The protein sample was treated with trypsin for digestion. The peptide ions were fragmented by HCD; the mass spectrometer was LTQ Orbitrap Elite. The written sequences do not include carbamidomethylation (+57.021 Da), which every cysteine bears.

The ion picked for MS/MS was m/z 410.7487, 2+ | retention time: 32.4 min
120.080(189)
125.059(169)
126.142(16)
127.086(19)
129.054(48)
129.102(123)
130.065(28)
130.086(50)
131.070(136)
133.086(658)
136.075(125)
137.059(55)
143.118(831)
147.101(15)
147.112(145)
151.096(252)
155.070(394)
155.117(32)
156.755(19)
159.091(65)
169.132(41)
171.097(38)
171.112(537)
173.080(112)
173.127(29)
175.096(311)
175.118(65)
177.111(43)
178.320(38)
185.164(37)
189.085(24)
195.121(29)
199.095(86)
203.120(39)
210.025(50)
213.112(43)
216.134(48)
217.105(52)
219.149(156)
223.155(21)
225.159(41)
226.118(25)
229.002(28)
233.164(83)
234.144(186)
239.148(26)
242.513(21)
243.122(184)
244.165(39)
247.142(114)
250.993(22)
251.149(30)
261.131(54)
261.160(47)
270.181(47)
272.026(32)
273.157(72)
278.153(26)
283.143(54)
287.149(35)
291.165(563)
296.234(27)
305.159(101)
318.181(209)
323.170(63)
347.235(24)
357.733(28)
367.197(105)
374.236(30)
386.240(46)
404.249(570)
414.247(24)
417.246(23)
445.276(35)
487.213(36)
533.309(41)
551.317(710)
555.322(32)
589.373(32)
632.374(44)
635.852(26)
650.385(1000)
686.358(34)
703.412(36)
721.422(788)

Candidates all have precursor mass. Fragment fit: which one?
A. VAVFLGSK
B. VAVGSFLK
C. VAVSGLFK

(A)
Ion types: b and y; matched: 10 for A, 6 for B and 6 for C.

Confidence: 99%
Labelled peaks: 120.080 is imm F | 129.102 is y1-H2O | 130.086 is y1-NH3 | 143.118 is a2 | 147.112 is y1 | 171.112 is b2 | 216.134 is y2-H2O | 219.149 is internal VF-CO | 233.164 is internal FL-CO | 234.144 is y2 | 247.142 is internal VF | 261.160 is internal FL | 270.181 is b3 | 273.157 is y3-H2O | 291.165 is y3 | 318.181 is internal AVF | 386.240 is y4-H2O | 404.249 is y4 | 417.246 is b4 | 533.309 is y5-H2O | 551.317 is y5 | 632.374 is y6-H2O | 650.385 is y6 | 703.412 is y7-H2O | 721.422 is y7